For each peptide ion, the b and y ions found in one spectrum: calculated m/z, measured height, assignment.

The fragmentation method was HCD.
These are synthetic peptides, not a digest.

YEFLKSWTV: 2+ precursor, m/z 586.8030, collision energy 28
118.09[0.19] (y1)
219.13[0.26] (y2)
293.11[0.95] (b2)
405.21[0.03] (y3)
440.18[0.22] (b3)
440.75[0.02] (y7^2)
492.25[0.02] (y4)
528.26[0.03] (b8^2)
553.27[0.05] (b4)
620.34[0.34] (y5)
681.36[0.02] (b5)
733.42[0.33] (y6)
768.39[0.05] (b6)
880.49[1.00] (y7)
954.47[0.09] (b7)
1009.54[0.18] (y8)
1055.52[0.10] (b8)

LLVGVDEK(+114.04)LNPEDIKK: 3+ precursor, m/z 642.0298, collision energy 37
147.11[0.21] (y1)
227.18[0.88] (b2)
275.21[0.37] (y2)
326.24[0.03] (b3)
365.21[0.07] (y6^2)
383.27[0.04] (b4)
388.29[0.26] (y3)
503.32[0.20] (y4)
599.84[0.04] (y9^2)
632.36[0.08] (y5)
646.86[0.02] (b11^2)
664.36[0.04] (y10^2)
711.39[0.09] (b12^2)
721.88[0.10] (y11^2)
726.40[0.02] (b7)
729.41[1.00] (y6)
771.41[0.05] (y12^2)
799.92[0.09] (y13^2)
825.44[0.06] (b14^2)
843.46[0.49] (y7)
849.46[0.08] (y14^2)
956.54[0.40] (y8)
968.54[0.04] (b8)
1198.68[0.12] (y9)
1327.72[0.05] (y10)
1442.75[0.07] (y11)

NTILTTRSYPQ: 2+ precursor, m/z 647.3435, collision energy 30
147.08[0.20] (y1)
216.10[0.44] (b2)
244.13[1.00] (y2)
329.18[0.26] (b3)
407.19[0.04] (y3)
442.27[0.03] (b4)
650.33[0.05] (y5)
751.37[0.14] (y6)
800.46[0.03] (b7)
852.42[0.57] (y7)
887.49[0.06] (b8)
965.51[0.77] (y8)
1050.56[0.37] (b9)
1078.59[0.27] (y9)

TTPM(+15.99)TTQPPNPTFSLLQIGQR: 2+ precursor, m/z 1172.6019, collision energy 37
175.12[0.13] (y1)
203.10[0.03] (b2)
303.18[0.03] (y2)
360.20[0.26] (y3)
447.19[0.16] (b4)
473.28[0.15] (y4)
548.24[0.02] (b5)
601.34[0.17] (y5)
630.36[0.04] (y11^2)
714.43[0.13] (y6)
735.91[0.03] (y13^2)
777.34[0.02] (b7)
784.43[0.47] (y14^2)
827.51[0.07] (y7)
914.54[0.17] (y8)
1061.61[0.12] (y9)
1162.66[0.05] (y10)
1259.71[0.47] (y11)
1373.75[0.07] (y12)
1470.81[0.25] (y13)
1567.86[1.00] (y14)
1695.92[0.04] (y15)
1796.97[0.04] (y16)
1898.01[0.02] (y17)

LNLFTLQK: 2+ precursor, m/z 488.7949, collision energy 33
147.11[0.15] (y1)
228.13[1.00] (b2)
275.17[0.35] (y2)
341.22[0.09] (b3)
388.26[0.27] (y3)
489.30[0.73] (y4)
589.33[0.01] (b5)
636.37[0.73] (y5)
749.46[0.68] (y6)
863.50[0.49] (y7)

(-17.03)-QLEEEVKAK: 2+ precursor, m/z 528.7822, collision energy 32
147.11[1.00] (y1)
218.15[0.68] (y2)
225.12[0.66] (b2)
346.24[0.72] (y3)
354.17[0.47] (b3)
416.72[0.26] (y7^2)
445.31[0.70] (y4)
483.21[0.38] (b4)
574.36[0.83] (y5)
612.25[0.28] (b5)
703.40[0.85] (y6)
711.32[0.09] (b6)
832.44[0.33] (y7)
910.45[0.26] (b8)

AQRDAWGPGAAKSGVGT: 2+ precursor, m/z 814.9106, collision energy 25
471.23[0.50] (b4)
548.30[0.25] (y6)
648.83[0.50] (b13^2)
677.34[0.50] (b14^2)
726.87[1.00] (b15^2)
728.35[0.75] (b6)
755.38[0.25] (b16^2)
785.37[0.50] (b7)
901.47[0.25] (y11)
1010.48[0.50] (b10)
1081.52[0.75] (b11)
1209.61[0.25] (b12)

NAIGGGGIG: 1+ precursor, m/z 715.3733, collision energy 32
186.09[1.00] (b2)
189.12[0.13] (y2)
246.14[0.06] (y3)
299.17[0.92] (b3)
303.17[0.04] (y4)
356.19[0.15] (b4)
360.19[0.06] (y5)
413.21[0.15] (b5)
417.21[0.25] (y6)
470.24[0.07] (b6)
527.26[0.26] (b7)
530.29[0.22] (y7)
601.33[0.02] (y8)
640.34[0.09] (b8)

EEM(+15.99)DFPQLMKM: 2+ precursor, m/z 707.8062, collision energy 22
150.06[0.05] (y1)
259.09[0.06] (b2)
278.15[0.48] (y2)
406.13[0.04] (b3)
409.19[0.23] (y3)
521.15[0.04] (b4)
522.28[0.20] (y4)
578.76[0.11] (y9^2)
650.34[0.06] (y5)
668.22[0.12] (b5)
747.39[1.00] (y6)
893.33[0.02] (b7)
894.46[0.12] (y7)
1006.42[0.06] (b8)
1009.48[0.14] (y8)
1137.46[0.15] (b9)
1156.52[0.09] (y9)

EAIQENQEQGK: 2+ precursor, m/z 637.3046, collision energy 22
147.11[0.06] (y1)
201.09[0.40] (b2)
204.13[0.56] (y2)
314.17[0.34] (b3)
332.19[0.27] (y3)
442.23[0.18] (b4)
461.24[0.27] (y4)
480.72[0.77] (y8^2)
537.26[1.00] (y9^2)
571.27[0.19] (b5)
572.78[0.08] (y10^2)
589.29[0.18] (y5)
685.32[0.06] (b6)
703.34[0.63] (y6)
813.37[0.07] (b7)
832.38[0.85] (y7)
942.42[0.11] (b8)
960.44[0.82] (y8)
1070.47[0.14] (b9)
1073.52[0.10] (y9)
1127.50[0.03] (b10)

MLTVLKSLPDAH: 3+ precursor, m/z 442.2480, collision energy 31
156.08[0.76] (y1)
220.10[0.15] (y4^2)
227.11[0.64] (y2)
245.13[0.26] (b2)
342.14[0.09] (y3)
346.18[0.07] (b3)
384.21[0.12] (y7^2)
439.19[1.00] (y4)
440.75[0.25] (y8^2)
490.28[0.13] (y9^2)
540.81[0.51] (y10^2)
552.28[0.14] (y5)
597.35[0.27] (y11^2)
639.31[0.53] (y6)
767.40[0.29] (y7)
773.46[0.04] (b7)
880.49[0.22] (y8)
979.56[0.04] (y9)

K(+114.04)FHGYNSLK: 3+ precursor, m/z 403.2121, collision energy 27
147.11[0.54] (y1)
260.20[0.10] (y2)
264.14[0.10] (b3^2)
312.67[0.01] (y5^2)
341.18[0.03] (y6^2)
347.23[0.13] (y3)
374.18[0.03] (b5^2)
390.21[0.02] (b2)
409.71[0.81] (y7^2)
431.20[0.03] (b6^2)
461.27[0.31] (y4)
474.72[0.10] (b7^2)
483.25[0.51] (y8^2)
527.27[0.03] (b3)
624.34[0.17] (y5)
681.36[1.00] (y6)
747.36[0.02] (b5)
818.42[0.47] (y7)
861.40[0.02] (b6)
965.48[0.20] (y8)

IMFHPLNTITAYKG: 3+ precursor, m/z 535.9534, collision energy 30
204.13[0.38] (y2)
245.13[0.12] (b2)
270.14[0.06] (y5^2)
367.20[0.26] (y3)
370.20[0.03] (b6^2)
427.22[0.07] (b7^2)
438.23[0.18] (y4)
477.75[0.12] (b8^2)
529.26[0.17] (b4)
539.28[1.00] (y5)
607.83[0.20] (y11^2)
626.31[0.04] (b5)
652.37[0.12] (y6)
681.36[0.10] (y12^2)
701.86[0.06] (b12^2)
739.40[0.05] (b6)
746.88[0.31] (y13^2)
853.44[0.21] (b7)
867.46[0.05] (y8)
954.49[0.45] (b8)
1077.59[0.41] (y10)

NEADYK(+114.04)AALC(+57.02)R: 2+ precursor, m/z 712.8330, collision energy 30
175.12[0.20] (y1)
244.09[0.73] (b2)
315.13[0.30] (b3)
335.15[0.32] (y2)
430.16[0.20] (b4)
448.23[0.38] (y3)
498.26[0.20] (y7^2)
519.27[0.48] (y4)
590.31[1.00] (y5)
591.29[0.49] (y9^2)
655.81[0.39] (y10^2)
832.45[0.61] (y6)
995.51[0.48] (y7)
1110.54[0.79] (y8)
1181.57[0.70] (y9)